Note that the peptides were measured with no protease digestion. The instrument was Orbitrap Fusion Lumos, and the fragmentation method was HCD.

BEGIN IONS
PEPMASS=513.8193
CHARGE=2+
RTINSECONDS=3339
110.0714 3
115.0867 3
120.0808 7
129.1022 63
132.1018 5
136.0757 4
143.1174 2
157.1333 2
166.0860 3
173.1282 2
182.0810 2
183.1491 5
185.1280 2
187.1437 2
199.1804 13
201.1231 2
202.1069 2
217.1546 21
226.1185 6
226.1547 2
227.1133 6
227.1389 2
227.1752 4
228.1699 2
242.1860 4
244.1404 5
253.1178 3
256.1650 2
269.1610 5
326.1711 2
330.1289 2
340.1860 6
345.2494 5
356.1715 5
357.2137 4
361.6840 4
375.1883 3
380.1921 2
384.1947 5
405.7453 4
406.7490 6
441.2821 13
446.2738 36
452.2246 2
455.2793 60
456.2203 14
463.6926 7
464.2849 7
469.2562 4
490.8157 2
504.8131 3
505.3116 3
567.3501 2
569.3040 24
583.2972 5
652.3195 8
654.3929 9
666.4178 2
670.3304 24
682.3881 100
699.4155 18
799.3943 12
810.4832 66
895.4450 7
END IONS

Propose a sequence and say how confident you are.
SRPDLLKVV
Probability: 0.99

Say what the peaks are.
217.1546 y2 +VV, 345.2494 y3 +K, 244.1404 b2 +SR, 456.2203 b4 +PD, 569.3040 b5 +L, 682.3881 b6 +L, 810.4832 b7 +K, 405.7453 b7²⁺, 455.2793 b8²⁺ +V, 227.1133 b2-NH3, 446.2738 b8-H2O²⁺, 654.3929 a6, 504.8131 p-H2O²⁺, 199.1804 int. LL-CO, 227.1752 int. LL, 228.1699 int. KV, 242.1860 int. LK, 326.1711 int. PDL, 567.3501 int. PDLLK, 666.4178 int. PDLLKV, 505.3116 p-H2O²⁺ iso1

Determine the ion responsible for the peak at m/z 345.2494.
Ion: y3. m/z: 345.2494. Corresponds to the last 3 residues (KVV), charge 1+.

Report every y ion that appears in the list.
y2 and y3.

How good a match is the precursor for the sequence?
m/z (calc) = 513.8189; error = +0.7 ppm.